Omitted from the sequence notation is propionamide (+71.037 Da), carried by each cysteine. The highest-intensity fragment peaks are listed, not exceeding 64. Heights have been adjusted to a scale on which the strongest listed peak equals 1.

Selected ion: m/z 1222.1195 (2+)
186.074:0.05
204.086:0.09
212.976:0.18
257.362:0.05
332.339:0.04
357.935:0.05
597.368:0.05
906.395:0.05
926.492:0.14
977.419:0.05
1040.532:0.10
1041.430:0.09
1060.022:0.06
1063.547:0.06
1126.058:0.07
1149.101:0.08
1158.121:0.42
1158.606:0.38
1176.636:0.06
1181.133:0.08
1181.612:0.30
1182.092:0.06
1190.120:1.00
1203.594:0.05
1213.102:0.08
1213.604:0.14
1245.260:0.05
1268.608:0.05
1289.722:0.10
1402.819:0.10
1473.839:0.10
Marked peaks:
y10: 1041.43
b8: 926.49
b9: 1063.55
b10: 1176.64
b11: 1289.72
b13: 1473.84
y9-CH4SO: 906.40
y12-CH4SO: 1203.59
precursor-CH4SO++: 1190.12
precursor-H2O++: 1213.10
precursor-NH3++: 1213.60
Match: LADLIERDHLLLATM(+15.99)EAM(+15.99)NGGK - 90%
PTMs: oxidation on M15 and oxidation on M18 | Formula: C103H175N29O35S2 | Monoisotopic mass: 2442.2247 Da | Mass error: -0.1 ppm | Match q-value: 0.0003 | From protein: Aldehyde dehydrogenase 1A1 (ALDH1A1, P48644) | Organism: Bos taurus

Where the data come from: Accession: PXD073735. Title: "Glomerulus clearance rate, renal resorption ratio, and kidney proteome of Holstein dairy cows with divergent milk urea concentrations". The sample was taken from Bos taurus. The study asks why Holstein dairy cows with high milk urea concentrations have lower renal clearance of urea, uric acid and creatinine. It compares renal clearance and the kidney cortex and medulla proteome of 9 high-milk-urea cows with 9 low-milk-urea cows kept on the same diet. The protease used was trypsin. Analysis was carried out on Q Exactive HF.